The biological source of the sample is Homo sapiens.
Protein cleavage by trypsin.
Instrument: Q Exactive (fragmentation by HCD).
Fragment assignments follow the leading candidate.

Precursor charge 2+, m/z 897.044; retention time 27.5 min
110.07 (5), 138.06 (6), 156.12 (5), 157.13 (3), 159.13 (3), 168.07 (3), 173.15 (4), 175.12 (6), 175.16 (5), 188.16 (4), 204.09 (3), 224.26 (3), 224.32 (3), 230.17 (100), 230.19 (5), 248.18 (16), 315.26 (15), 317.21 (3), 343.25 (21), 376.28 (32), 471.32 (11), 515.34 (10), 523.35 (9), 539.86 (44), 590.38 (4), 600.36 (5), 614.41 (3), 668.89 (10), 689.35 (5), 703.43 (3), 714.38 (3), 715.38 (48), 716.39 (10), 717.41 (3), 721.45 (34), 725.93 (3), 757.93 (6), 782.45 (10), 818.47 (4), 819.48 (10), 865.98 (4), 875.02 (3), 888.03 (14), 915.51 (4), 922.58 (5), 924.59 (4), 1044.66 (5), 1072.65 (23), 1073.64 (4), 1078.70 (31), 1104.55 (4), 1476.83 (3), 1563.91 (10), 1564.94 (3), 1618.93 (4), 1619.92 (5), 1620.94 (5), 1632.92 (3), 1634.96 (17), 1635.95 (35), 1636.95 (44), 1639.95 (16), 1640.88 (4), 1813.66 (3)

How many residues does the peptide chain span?
9 residues in total.

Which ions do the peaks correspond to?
{"y1+": 376.28, "y2+": 523.35, "y4+": 721.45, "y5+": 1078.70, "y5++": 539.86, "y8++": 725.93, "b1+": 343.25, "b2+": 471.32, "b3+": 600.36, "b4+": 715.38, "b5+": 1072.65, "y4-H2O+": 703.43, "y8-NH3++": 717.41, "a1+": 315.26, "a5+": 1044.66, "precursor-H2O++": 888.03, "intact tag": 230.17}

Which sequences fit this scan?
[TMT6plex]-LQEDK[TMT6plex]PTFK[TMT6plex]
Posterior probability: 99%